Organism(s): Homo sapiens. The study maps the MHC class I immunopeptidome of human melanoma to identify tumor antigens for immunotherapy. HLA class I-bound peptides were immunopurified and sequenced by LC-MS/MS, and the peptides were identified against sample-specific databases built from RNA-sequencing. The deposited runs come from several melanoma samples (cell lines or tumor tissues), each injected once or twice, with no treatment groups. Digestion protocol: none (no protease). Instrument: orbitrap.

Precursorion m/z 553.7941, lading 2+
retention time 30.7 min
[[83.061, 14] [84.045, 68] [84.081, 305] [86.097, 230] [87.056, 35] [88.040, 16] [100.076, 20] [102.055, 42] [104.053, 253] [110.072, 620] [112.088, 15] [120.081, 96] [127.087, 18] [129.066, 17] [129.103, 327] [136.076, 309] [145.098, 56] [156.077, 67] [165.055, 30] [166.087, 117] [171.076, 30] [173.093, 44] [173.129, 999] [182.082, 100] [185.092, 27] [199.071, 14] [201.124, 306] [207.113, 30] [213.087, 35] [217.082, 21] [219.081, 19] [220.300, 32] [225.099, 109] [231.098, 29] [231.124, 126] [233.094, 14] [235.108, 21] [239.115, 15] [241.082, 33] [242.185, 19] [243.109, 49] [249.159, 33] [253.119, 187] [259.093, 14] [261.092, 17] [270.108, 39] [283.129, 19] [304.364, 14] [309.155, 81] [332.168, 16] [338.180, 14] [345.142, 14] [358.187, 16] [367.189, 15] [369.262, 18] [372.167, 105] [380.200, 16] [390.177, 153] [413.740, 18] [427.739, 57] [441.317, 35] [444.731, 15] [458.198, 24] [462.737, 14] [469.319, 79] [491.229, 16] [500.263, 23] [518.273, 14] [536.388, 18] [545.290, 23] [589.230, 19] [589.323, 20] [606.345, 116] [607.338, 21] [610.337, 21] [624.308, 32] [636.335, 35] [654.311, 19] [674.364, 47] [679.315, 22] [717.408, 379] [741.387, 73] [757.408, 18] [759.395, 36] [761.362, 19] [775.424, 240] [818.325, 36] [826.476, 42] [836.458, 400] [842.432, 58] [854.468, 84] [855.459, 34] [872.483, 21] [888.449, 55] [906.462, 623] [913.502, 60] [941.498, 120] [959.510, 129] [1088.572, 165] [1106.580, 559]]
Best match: SLMTRKHSF
Match probability: 0.99
Precursor error: +3.1 ppm | Intensity explained: 67% | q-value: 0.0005 | Organism: Homo sapiens | Order taken from the database: S1-L2, T4-R5
Ion assignments:
166.087  y1
253.119  y2
390.177  y3
518.273  y4
775.424  y6
906.462  y7
201.124  b2
332.168  b3
717.408  b6
854.468  b7
427.739  b7²⁺
941.498  b8
235.108  y2-H2O
372.167  y3-H2O
500.263  y4-H2O
757.408  y6-H2O
888.449  y7-H2O
444.731  y7-H2O²⁺
836.458  b7-H2O
462.737  b8-NH3²⁺
173.129  a2
826.476  a7
913.502  a8
1106.580  p
225.099  int HS
233.094  int MT
84.081  imm K-NH3
86.097  imm L/I
104.053  imm M
110.072  imm H
112.088  imm R-NH3
120.081  imm F